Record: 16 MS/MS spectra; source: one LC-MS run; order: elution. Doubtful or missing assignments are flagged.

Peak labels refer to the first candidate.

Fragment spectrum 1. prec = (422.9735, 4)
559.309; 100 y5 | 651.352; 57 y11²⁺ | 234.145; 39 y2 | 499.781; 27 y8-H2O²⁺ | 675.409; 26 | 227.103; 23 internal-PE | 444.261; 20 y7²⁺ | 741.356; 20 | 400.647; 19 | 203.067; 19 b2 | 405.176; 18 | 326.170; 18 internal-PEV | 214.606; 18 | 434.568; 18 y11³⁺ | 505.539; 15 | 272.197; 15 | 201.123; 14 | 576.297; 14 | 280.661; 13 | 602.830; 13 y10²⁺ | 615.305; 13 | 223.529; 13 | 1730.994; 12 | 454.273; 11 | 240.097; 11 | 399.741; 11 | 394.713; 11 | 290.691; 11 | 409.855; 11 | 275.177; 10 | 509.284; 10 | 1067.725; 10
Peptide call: DSGKPSTEKK(lac)PEVSK
Certainty: 20%
Could also be: DSGKPSTEK(lac)KPEVSK [20%]
These differ only in where the modification sits.
Precursor neutral mass: 1687.865 Da

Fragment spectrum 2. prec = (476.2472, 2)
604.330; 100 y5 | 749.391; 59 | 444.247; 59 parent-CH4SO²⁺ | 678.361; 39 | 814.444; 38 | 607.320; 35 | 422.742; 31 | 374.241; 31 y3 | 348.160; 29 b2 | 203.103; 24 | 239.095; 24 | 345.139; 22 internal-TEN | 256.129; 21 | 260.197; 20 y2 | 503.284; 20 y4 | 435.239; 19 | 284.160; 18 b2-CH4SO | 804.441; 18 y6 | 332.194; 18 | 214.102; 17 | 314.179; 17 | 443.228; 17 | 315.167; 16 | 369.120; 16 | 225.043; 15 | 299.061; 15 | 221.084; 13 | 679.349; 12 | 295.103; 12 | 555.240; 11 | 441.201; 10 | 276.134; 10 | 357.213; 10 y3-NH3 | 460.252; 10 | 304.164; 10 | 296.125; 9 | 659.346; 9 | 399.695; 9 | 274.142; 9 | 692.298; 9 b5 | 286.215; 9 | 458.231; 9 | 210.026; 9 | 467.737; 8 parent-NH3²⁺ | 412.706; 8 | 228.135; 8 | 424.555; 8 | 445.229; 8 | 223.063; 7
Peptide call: M(ox)K(lac)TENLK
Certainty: 90%
Calculated mass: 950.4743 Da
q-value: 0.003
Protein: Transcriptional regulator ATRX (ATRX, P46100)
Precursor neutral mass: 950.480 Da
Further peaks fit a co-eluting peptide: TTAAFQQGK (2+), giving b2 203.103, b3 274.142, y3 332.194, y4 460.252, y5 607.320, y6 678.361, y7 749.391

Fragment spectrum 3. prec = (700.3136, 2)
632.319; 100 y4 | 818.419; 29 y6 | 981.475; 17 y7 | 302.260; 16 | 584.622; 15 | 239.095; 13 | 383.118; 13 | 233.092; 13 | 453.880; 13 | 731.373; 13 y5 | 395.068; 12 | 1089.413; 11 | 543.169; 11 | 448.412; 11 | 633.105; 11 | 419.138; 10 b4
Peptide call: ESSDYSVPC(cam)K(lac)R
Certainty: 40%
Precursor neutral mass: 1398.613 Da

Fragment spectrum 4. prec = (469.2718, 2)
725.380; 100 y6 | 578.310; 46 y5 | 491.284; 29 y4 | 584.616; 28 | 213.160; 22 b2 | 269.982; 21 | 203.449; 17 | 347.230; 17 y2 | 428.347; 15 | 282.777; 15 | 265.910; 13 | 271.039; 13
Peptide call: LVFSGSK(lac)K
Certainty: 75%
Could also be: LVFSGSKK(lac) [15%]
These differ only in where the modification sits.
Protein: Lysine-specific demethylase 4A (KDM4A, O75164)
Precursor neutral mass: 936.529 Da

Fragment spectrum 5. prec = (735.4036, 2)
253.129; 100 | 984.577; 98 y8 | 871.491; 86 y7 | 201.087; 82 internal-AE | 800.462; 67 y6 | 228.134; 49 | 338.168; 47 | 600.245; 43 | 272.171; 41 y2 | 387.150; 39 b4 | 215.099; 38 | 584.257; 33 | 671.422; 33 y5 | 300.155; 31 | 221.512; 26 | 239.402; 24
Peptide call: AADEVLAEAKK(lac)PR
Certainty: 50%
Could also be: AADEVLAEAK(lac)KPR [35%]
These differ only in where the modification sits.
Protein: Parafibromin (CDC73, Q6P1J9)
Precursor neutral mass: 1468.793 Da

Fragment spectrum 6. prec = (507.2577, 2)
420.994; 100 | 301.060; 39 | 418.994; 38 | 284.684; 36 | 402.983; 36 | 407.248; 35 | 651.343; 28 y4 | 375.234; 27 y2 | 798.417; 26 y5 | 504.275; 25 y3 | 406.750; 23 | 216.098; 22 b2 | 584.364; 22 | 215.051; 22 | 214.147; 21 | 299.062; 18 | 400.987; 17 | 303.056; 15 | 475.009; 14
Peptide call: TNFFEK(lac)R
Certainty: 90%
Calculated mass: 1012.4978 Da
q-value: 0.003
Precursor neutral mass: 1012.501 Da

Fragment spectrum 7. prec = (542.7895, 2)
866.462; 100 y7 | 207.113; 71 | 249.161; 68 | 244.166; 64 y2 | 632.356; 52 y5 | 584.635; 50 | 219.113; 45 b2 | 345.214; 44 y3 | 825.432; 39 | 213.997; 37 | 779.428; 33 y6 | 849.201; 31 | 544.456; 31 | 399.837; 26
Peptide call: AFSFSK(lac)TPK
Certainty: 90%
Calculated mass: 1083.5601 Da
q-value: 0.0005
Protein: Protein ECT2 (ECT2, Q9H8V3)
Precursor neutral mass: 1083.564 Da

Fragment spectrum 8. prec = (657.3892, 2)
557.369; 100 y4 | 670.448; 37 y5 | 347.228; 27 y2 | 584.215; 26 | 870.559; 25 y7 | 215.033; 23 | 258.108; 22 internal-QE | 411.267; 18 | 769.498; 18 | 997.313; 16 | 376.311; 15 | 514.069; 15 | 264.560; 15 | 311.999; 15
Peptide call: SVQETVLPIK(lac)K
Certainty: 35%
Could also be: SVQETVLPIKK(lac) [5%]
These differ only in where the modification sits.
Precursor neutral mass: 1312.764 Da

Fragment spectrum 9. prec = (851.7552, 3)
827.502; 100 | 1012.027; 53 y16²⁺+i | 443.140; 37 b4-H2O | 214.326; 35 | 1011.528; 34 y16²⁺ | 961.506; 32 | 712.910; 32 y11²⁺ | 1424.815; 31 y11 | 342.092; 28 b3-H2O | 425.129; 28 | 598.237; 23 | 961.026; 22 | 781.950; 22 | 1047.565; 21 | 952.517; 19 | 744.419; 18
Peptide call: EDDTATEETHPVSWKPEIIK(lac)R
Certainty: 35%
Precursor neutral mass: 2552.244 Da

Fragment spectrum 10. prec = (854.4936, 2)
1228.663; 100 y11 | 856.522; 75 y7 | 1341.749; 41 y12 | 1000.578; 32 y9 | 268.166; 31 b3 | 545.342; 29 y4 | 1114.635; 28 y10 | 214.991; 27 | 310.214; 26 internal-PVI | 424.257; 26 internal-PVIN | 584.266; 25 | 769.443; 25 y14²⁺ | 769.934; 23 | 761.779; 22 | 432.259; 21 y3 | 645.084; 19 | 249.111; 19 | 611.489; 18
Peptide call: VAPVINNGSPTILGK(lac)R
Certainty: 90%
Calculated mass: 1706.9679 Da
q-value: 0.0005
Protein: Metastasis-associated protein MTA1 (MTA1, Q13330)
Precursor neutral mass: 1706.973 Da

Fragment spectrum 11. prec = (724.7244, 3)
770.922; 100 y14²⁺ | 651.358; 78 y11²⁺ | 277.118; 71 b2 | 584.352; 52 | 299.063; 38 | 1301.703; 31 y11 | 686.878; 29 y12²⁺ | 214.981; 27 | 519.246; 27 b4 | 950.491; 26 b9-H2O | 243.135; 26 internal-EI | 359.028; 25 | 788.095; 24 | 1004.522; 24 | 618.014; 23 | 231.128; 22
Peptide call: FEIELPAAPK(lac)STKPSLSER
Certainty: 30%
Could also be: FEIELPAAPKSTK(lac)PSLSER [5%]
These differ only in where the modification sits.
Precursor neutral mass: 2171.151 Da

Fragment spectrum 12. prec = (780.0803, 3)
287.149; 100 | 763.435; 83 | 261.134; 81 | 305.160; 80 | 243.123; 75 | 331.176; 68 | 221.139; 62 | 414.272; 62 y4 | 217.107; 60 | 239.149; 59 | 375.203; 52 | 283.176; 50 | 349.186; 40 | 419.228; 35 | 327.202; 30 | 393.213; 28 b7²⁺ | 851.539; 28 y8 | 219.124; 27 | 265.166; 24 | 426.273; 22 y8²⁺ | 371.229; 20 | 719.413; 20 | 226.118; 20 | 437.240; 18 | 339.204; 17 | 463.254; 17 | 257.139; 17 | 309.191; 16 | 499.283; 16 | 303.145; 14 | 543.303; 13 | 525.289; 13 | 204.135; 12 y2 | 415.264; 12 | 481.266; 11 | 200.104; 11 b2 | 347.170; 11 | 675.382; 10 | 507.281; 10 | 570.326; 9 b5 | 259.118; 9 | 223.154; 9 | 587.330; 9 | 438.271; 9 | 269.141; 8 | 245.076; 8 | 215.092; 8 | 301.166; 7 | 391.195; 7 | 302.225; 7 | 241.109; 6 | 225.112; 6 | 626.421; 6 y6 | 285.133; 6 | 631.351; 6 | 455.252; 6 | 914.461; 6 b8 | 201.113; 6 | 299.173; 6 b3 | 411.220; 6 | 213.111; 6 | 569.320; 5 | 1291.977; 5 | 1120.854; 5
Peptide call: AQVK(lac)ATNESEDEIPQLVPIGK
Certainty: 40%
Precursor neutral mass: 2337.219 Da

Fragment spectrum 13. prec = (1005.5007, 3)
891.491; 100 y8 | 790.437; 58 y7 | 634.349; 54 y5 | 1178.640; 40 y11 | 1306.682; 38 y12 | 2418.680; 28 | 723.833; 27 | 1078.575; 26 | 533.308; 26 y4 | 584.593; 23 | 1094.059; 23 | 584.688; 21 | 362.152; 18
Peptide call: GTSPFM(ox)DALTANGTTNIQTSVTGVTASK(lac)R
Certainty: 40%
Precursor neutral mass: 3013.480 Da

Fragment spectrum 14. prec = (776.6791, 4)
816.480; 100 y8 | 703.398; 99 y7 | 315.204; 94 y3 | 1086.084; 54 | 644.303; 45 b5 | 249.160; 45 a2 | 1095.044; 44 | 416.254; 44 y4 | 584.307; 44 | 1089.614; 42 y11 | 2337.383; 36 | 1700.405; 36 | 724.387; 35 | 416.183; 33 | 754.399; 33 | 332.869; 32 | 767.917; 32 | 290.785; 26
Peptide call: YLETHPRPPKPDPVK(lac)SVSSVLSSLTPAK via the M+1 peak
Certainty: 20%
Could also be: YLETHPRPPK(lac)PDPVKSVSSVLSSLTPAK via the M+1 peak [20%]
These differ only in where the modification sits.
Precursor neutral mass: 3102.687 Da (M+1 peak)

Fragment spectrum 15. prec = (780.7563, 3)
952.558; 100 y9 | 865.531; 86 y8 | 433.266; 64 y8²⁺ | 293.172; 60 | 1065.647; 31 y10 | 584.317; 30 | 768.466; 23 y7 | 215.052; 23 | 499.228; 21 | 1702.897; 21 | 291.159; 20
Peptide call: K(lac)ALEESESSQLISPPLAQAIR via the M+1 peak
Certainty: 40%
Precursor neutral mass: 2339.247 Da (M+1 peak)

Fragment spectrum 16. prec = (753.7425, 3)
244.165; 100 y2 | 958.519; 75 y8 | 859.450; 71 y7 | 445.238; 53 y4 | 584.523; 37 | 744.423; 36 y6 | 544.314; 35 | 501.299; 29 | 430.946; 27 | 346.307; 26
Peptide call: VAFGSLAANGPTTLVDK(lac)VSNPK via the M+1 peak
Certainty: 40%
Precursor neutral mass: 2258.206 Da (M+1 peak)

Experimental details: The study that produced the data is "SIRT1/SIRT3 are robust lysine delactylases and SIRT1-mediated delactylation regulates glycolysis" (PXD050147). Species of origin: Homo sapiens. Sample details: strain: HepG2; material: cells; health: hepatoblastoma; genotype: wild type; extract: lysine lactylation peptide enrichment (pan anti-Kla). Proteins were cut into peptides with trypsin. The mass spectrometer used was Q Exactive HF, with HCD as the fragmentation method.